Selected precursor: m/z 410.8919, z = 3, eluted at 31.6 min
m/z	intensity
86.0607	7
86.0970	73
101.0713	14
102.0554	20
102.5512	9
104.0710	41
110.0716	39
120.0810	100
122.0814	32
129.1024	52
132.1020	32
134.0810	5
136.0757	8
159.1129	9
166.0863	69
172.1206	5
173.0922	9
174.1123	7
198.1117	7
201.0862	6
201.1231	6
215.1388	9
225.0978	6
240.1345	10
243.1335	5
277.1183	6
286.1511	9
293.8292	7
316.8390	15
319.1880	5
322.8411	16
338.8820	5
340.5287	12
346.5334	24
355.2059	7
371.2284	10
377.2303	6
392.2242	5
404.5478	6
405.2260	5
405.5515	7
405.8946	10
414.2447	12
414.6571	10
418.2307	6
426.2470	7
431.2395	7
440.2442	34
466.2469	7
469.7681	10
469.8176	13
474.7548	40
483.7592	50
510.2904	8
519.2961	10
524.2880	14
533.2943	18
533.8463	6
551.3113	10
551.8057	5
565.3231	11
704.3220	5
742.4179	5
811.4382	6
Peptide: REKQTVHSVF
Reliability: 0.99
Calculated monoisotopic mass: 1229.6517 Da | Error: +1.8 ppm | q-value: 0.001 | Protein: ATP-binding cassette sub-family D member 3 (ABCD3, P28288) | Residues: 287-296 | Observed mass: 1229.654 Da | Order not shown by the fragments: R1-E2, Q4-V6
What each peak is:
101.0713  imm Q
102.0554  imm E
110.0716  imm H
120.0810  imm F
166.0863  y1
286.1511  b2
414.2447  b3
431.2395  b7-H2O++
440.2442  b7++
474.7548  b8-H2O++
483.7592  b8++
533.2943  b9++
742.4179  b6

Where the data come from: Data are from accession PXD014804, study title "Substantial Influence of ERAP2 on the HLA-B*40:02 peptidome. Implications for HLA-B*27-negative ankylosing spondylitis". The material is from Homo sapiens. Conditions of this sample: strain: HMy2.C1R transfected with HLA-B*40:02; material: B lymphoblastoid cells; extract: HLA class I-bound peptides (W6/32 immunoaffinity, acid elution). The spectra come from peptides that were not subjected to protease digestion. The fragmentation method was HCD, and the measurements were made on Q Exactive.